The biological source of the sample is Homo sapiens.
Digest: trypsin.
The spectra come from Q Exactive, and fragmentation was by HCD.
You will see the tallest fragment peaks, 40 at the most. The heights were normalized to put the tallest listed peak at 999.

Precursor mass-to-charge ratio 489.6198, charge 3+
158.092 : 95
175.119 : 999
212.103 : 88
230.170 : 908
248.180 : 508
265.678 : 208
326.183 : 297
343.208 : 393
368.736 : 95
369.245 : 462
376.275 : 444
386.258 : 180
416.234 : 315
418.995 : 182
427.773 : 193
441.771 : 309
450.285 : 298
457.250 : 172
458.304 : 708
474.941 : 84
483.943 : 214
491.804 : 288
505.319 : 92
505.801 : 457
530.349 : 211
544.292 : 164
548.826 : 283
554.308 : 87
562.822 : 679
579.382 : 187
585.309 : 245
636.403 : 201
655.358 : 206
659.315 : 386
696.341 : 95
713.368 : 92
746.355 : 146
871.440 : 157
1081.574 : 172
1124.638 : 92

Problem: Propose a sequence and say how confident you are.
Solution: (+229.16)-RPLGTQQNPAR
Confidence in the match: confident

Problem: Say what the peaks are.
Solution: 158.092: y(1)-NH3 | 175.119: y(1) | 212.103: int NP | 230.170: whole tag | 326.183: y(3)-NH3 | 343.208: y(3) | 368.736: b(5)-H2O^2 | 441.771: b(6)^2 | 457.250: y(4) | 483.943: prec-NH3^3 | 505.801: b(7)^2 | 554.308: b(8)-NH3^2 | 562.822: b(8)^2 | 579.382: b(3)-NH3 | 585.309: y(5) | 636.403: b(4)-NH3 | 696.341: y(6)-NH3 | 713.368: y(6) | 871.440: y(8) | 1081.574: y(10) | 1124.638: b(8)

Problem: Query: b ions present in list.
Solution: b6, b7 and b8.